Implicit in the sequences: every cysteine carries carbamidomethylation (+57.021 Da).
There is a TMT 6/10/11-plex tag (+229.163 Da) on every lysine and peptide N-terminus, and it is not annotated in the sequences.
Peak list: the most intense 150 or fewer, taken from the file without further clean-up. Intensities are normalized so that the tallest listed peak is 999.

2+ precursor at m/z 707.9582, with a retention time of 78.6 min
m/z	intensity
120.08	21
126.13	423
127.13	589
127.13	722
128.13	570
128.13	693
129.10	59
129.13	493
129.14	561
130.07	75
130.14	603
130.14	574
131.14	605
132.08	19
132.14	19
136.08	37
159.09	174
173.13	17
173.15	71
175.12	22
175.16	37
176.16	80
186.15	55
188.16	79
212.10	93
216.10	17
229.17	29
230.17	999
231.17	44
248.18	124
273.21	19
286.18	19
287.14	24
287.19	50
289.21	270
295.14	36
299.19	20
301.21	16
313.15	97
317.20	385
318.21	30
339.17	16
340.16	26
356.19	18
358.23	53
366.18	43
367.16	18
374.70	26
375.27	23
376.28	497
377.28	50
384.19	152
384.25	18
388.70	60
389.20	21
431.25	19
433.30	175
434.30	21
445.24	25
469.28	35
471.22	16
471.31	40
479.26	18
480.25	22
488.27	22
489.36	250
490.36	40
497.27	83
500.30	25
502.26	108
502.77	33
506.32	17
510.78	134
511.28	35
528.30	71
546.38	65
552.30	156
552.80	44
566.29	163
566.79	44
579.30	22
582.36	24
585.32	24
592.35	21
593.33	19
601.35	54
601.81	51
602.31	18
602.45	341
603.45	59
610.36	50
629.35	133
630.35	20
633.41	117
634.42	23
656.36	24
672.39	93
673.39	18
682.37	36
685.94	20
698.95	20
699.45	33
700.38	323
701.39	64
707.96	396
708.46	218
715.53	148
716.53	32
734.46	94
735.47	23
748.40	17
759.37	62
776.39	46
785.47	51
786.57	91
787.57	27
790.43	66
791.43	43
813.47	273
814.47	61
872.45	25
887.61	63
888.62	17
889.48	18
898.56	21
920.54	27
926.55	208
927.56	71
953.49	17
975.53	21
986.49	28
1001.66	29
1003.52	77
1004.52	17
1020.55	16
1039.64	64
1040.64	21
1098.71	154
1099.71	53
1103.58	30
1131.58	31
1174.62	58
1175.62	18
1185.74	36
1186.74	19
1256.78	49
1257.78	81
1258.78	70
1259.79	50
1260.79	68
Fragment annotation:
376.28 → y1
489.36 → y2
602.45 → y3
715.53 → y4
786.57 → y5
887.61 → y6
1001.66 → y7
1098.71 → y8
317.20 → b1
528.30 → b3
629.35 → b4
700.38 → b5
813.47 → b6
926.55 → b7
1039.64 → b8
682.37 → b5-H2O
289.21 → a1
500.30 → a3
601.35 → a4
672.39 → a5
785.47 → a6
898.56 → a7
698.95 → parent-H2O²⁺
699.45 → parent-NH3²⁺
707.96 → parent²⁺
212.10 → internal-PN
216.10 → internal-NT
286.18 → internal-TAI
287.14 → internal-NTA
295.14 → internal-PNT-H2O
313.15 → internal-PNT
384.19 → internal-PNTA
497.27 → internal-PNTAI
610.36 → internal-PNTAIL
230.17 → tag ion
126.13 → tag reporter
127.13 → tag reporter
127.13 → tag reporter
128.13 → tag reporter
128.13 → tag reporter
129.13 → tag reporter
129.14 → tag reporter
130.14 → tag reporter
130.14 → tag reporter
131.14 → tag reporter
132.14 → tag reporter 13C
231.17 → tag ion 13C
318.21 → b1 13C
377.28 → y1 13C
490.36 → y2 13C
603.45 → y3 13C
630.35 → b4 13C
673.39 → a5 13C
701.39 → b5 13C
708.46 → parent²⁺ 13C
716.53 → y4 13C
787.57 → y5 13C
814.47 → b6 13C
888.62 → y6 13C
927.56 → b7 13C
1040.64 → b8 13C
1099.71 → y8 13C
Best match: SPNTAILIK 99%
Modified residues: only the fixed ones | Chemical formula: C59[13C]8H117N13[15N]2O17 | Share of listed intensity explained: 75% | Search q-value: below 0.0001 | Protein match: SRC kinase signaling inhibitor 1 (Srcin1, Q9QWI6) | Position in protein: 293-301 | Species: Mus musculus | Measured neutral mass: 1413.902 Da | Order taken from the database: none

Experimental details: Species of origin: Mus musculus. The sample: material: spinal cord, Triton X-100 insoluble fraction; extract: 0.5% Triton X-100 insoluble fraction. Digestion was done with trypsin. The spectra were recorded on Orbitrap Fusion Lumos.